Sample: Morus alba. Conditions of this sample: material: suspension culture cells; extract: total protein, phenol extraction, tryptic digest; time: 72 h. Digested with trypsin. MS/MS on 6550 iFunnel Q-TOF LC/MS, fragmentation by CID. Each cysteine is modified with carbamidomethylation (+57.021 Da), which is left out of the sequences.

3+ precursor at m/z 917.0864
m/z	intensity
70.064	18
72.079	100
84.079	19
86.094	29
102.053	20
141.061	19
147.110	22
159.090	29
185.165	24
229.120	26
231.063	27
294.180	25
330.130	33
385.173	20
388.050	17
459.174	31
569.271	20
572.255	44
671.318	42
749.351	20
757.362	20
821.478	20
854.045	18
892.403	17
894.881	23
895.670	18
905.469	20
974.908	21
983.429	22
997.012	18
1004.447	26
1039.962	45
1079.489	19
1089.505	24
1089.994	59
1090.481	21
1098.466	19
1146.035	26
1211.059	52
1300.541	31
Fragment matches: 72.08 [immonium V] | 1039.96 [y17++] | 572.26 [b5] | 671.32 [b6] | 330.13 [b3] | 1300.54 [y10] | 459.17 [b4] | 86.09 [immonium L/I] | 231.06 [b2] | 1004.45 [y16++] | 1146.04 [y19++] | 294.18 [y2] | 1089.51 [y18++] | 983.43 [y7] | 147.11 [y1] | 1098.47 [y8] | 84.08 [immonium K-NH3] | 70.06 [immonium P]
Candidate sequences:
1) DDVELVAVNDPFITTDYMTYMFK plus a sodium ion in place of a proton (+21.982 Da), site not determined (0.90)
Protein: Glyceraldehyde-3-phosphate dehydrogenase (L484_006912, W9SF99)
Precursor neutral mass: 2748.237 Da